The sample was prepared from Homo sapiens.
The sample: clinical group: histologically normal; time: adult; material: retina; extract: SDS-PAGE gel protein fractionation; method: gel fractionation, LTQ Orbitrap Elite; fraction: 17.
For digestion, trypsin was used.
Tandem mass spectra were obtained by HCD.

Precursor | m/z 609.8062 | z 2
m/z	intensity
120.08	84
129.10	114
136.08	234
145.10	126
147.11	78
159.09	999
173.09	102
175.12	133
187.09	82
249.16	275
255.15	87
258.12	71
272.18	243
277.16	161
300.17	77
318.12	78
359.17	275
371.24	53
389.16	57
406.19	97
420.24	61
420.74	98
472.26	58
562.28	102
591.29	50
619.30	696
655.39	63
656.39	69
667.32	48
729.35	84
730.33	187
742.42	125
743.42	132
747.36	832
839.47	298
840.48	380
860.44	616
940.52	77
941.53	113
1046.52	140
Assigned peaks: y1+ (175.12), y3+ (406.19), y5+ (562.28), y6+ (619.30), y7+ (747.36), y8+ (860.44), y9+ (1046.52), b2+ (173.09), b3+ (359.17), b4+ (472.26), y2-NH3+ (318.12), y3-NH3+ (389.16), y7-NH3+ (730.33), a2+ (145.10), AW internal (258.12), WL-CO internal (272.18), WL internal (300.17), imm(W) (159.09)
Candidates:
#1 TAWLQGGVAC[Carbamidomethyl]R, very strong
Modified residues: carbamidomethylation on C10
Theoretical neutral mass: 1217.5975 Da
Precursor error: +0.3 ppm
Matched intensity: 64%
From protein: Rod outer segment membrane protein 1 (ROM1, Q03395)
Protein positions: 321-331
Measured neutral mass: 1217.598 Da